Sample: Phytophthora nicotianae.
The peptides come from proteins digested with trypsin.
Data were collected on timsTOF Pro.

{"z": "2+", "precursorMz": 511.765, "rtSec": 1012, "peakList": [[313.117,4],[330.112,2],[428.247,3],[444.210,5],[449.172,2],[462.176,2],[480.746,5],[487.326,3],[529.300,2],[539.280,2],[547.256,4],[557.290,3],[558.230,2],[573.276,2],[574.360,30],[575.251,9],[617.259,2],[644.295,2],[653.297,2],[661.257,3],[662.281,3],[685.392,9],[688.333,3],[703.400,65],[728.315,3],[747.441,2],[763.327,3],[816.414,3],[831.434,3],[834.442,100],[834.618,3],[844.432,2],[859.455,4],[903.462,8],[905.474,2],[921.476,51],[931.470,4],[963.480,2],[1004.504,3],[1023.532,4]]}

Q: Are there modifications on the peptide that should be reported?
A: Negative.

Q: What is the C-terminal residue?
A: Lysine, written K.

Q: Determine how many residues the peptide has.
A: 9 residues long.

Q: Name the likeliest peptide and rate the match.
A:
* TSMESNLLK (prob. 99%)

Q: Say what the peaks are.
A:
  834.442 y7
  703.400 y6
  921.476 y8
  574.360 y5
  685.392 y6-H2O
  903.462 y8-H2O
  444.210 internal ESNL
  763.327 b7
  487.326 y4
  449.172 b4

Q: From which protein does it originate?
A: Alpha-soluble NSF attachment protein (AM587_10001941, W2NE90), residues 185 to 193 (shared; other genes: 1).

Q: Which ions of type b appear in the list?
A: b4 and b7.

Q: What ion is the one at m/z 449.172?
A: Assignment for m/z 449.172: b4, i.e. the first 4 residues (TSME), charge 1+.